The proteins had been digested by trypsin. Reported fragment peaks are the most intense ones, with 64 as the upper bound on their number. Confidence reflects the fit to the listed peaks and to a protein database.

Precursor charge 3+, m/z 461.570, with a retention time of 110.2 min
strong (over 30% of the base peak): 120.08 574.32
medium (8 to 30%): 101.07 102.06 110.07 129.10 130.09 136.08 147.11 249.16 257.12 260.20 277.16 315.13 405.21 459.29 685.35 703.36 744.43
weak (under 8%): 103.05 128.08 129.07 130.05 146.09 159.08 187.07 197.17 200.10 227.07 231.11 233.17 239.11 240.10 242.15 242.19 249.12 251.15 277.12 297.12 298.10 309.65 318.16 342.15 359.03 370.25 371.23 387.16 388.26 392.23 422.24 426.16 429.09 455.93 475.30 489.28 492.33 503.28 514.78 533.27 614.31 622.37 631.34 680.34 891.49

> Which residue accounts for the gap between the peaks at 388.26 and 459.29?
A residue mass of 71.04, that of alanine (A), matches the observed gap of 71.03.

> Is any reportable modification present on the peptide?
Modifications to report: none.

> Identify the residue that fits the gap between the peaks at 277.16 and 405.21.
Here the gap is 128.05, a match for glutamine (Q) with its residue mass of 128.06.

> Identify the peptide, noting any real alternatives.
YIQQFEDAQLK (99%)

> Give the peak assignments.
| m/z | ion |
|---|---|
| 101.07 | immonium Q |
| 102.06 | immonium E |
| 120.08 | immonium F |
| 129.10 | y1-H2O |
| 130.09 | y1-NH3 |
| 136.08 | immonium Y |
| 147.11 | y1 |
| 159.08 | internal DA-CO |
| 187.07 | internal DA |
| 200.10 | internal AQ |
| 242.15 | internal IQ |
| 249.12 | internal FE-CO |
| 249.16 | a2 |
| 257.12 | internal QQ |
| 260.20 | y2 |
| 277.12 | internal FE |
| 277.16 | b2 |
| 315.13 | internal DAQ |
| 370.25 | y3-H2O |
| 371.23 | y3-NH3 |
| 388.26 | y3 |
| 405.21 | b3 |
| 459.29 | y4 |
| 533.27 | b4 |
| 574.32 | y5 |
| 680.34 | b5 |
| 685.35 | y6-H2O |
| 703.36 | y6 |
Probable second peptide in the scan: KLIHFLQNELK, charge 3, m/z 461.61; its peaks: b2 242.19, b4 492.33, y4 503.28, y5 631.34, y6 744.43, y7 891.49